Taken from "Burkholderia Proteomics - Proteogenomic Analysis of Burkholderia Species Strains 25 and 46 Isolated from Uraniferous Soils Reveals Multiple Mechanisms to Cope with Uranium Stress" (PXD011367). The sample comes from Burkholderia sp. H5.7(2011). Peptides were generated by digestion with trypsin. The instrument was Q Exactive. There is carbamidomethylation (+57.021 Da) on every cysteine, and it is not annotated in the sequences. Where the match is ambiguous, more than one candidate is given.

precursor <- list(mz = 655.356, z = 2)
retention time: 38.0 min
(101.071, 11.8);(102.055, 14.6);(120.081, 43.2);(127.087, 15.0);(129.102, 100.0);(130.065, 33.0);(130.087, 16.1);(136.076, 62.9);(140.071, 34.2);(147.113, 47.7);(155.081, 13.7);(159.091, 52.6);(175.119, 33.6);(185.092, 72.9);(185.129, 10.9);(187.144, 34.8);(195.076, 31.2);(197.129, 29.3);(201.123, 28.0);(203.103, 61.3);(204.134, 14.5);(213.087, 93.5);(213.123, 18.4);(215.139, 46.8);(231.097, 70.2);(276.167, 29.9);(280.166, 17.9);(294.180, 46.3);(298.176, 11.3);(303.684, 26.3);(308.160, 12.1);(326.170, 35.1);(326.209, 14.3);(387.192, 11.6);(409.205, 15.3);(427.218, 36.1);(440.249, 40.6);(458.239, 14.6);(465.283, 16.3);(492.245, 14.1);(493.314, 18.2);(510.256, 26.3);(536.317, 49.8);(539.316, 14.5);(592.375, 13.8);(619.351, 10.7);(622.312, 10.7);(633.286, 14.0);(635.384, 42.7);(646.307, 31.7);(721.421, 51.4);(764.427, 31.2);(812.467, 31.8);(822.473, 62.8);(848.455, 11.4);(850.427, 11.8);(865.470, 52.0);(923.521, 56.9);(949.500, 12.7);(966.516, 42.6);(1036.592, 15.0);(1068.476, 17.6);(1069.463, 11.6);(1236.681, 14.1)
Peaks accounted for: y1 at 147.113, y2 at 294.180, y3 at 465.283, y4 at 536.317, y5 at 635.384, y6 at 764.427, y7 at 865.470, y8 at 966.516, b2 at 231.097, y1-H2O at 129.102, y1-NH3 at 130.087, y2-H2O at 276.167, y7-NH3 at 848.455, y8-NH3 at 949.500, b2-H2O at 213.087, b3-H2O at 326.170, b4-H2O at 427.218, a1 at 102.055, a2 at 203.103, F immonium at 120.081
Proposed sequence: ETLTTEVAK(+43.01)FK
Confidence: 90%
Mods: carbamylation on K9; Molecular formula: C58H96N14O20; Monoisotopic mass: 1308.6925 Da; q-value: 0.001; Neutral mass: 1308.697 Da